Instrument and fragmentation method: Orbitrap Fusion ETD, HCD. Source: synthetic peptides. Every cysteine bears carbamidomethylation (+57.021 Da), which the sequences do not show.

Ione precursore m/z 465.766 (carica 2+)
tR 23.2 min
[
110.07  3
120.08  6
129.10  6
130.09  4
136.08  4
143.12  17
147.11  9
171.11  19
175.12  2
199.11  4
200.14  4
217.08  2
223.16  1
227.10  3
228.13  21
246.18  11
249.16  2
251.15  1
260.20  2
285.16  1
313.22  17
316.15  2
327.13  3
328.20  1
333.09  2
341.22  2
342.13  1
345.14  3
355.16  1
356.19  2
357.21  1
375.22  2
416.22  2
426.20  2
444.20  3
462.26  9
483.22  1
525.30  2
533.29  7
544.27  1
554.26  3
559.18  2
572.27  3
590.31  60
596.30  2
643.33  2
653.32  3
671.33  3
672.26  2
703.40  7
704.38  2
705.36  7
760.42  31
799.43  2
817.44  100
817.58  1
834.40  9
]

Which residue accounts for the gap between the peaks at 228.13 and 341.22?
The peaks are 113.09 apart, matching leucine or isoleucine (L/I) with residue mass 113.08.

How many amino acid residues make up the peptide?
Peptide length = 10 residues.

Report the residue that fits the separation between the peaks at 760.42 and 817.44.
They sit 57.02 apart, and that matches glycine (G) (residue mass 57.02).

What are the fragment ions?
147.11	y1 +K
246.18	y2 +V
375.22	y3 +E
462.26	y4 +S
533.29	y5 +A
590.31	y6 +G
703.40	y7 +I
760.42	y8 +G
817.44	y9 +G
171.11	b2 +IG
228.13	b3 +G
341.22	b4 +I
129.10	y1-H2O
130.09	y1-NH3
357.21	y3-H2O
799.43	y9-H2O
143.12	a2
200.14	a3
313.22	a4
217.08	int. SE
285.16	int. GGIG
316.15	int. SEV
345.14	int. GASE

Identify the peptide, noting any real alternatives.
IGGIGASEVK
Match confidence: 0.99
Could also be: none in contention

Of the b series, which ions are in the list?
b2, b3 and b4.